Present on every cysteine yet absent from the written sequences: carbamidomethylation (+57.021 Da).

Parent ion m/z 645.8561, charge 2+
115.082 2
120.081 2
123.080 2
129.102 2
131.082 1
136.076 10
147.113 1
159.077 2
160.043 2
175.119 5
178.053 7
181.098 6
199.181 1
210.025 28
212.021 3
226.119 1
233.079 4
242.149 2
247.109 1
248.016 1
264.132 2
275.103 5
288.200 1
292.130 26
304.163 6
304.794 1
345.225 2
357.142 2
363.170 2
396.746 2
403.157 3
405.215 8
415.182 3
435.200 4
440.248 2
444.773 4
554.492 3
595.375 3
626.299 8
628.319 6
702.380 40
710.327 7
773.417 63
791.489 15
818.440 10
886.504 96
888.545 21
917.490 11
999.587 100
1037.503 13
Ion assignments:
y9 999.587
y8 886.504
y7 773.417
y6 702.380
b2 292.130
immonium Y 136.076
b3 405.215
y2 304.163
b2-NH3 275.103
y1 175.119
a2 264.132
int QI 242.149
Ranking: {"YQIIAGIVEER": "99%"}
Modified residues: none | Formula: C58H95N15O18 | Theoretical neutral mass: 1289.6980 Da | Precursor mass error: -0.2 ppm | Intensity explained: 65% | Organism: Chlamydomonas reinhardtii

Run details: The sample under study is from Chlamydomonas reinhardtii. Sample details: material: isolated lipid droplets; treatment: nitrogen starvation; genotype: abhd1-1 knockout. Proteolysis was carried out with trypsin. Acquisition was done on Q Exactive HF.